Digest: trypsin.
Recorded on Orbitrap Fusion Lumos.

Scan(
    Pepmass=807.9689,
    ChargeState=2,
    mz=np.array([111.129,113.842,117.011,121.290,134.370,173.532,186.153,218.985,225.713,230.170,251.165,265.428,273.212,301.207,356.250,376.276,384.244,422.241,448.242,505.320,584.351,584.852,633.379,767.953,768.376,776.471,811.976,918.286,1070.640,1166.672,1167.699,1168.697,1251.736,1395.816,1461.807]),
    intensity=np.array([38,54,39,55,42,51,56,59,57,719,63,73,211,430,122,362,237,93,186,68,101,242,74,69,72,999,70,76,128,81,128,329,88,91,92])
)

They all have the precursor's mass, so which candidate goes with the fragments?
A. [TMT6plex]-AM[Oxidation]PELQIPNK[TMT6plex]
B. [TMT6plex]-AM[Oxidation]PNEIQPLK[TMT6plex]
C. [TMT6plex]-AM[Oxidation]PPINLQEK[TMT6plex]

C
Totals of matched b and y ions: 6 for A, 6 for B and 8 for C.

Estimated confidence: very high
Interpreted peaks: 230.170 [whole tag]; 273.212 [a1]; 301.207 [b1]; 376.276 [y1]; 384.244 [b2-CH4SO]; 422.241 [y5-NH3++]; 448.242 [b2]; 505.320 [y2]; 584.351 [y8++]; 633.379 [y3]; 1070.640 [y7]; 1167.699 [y8]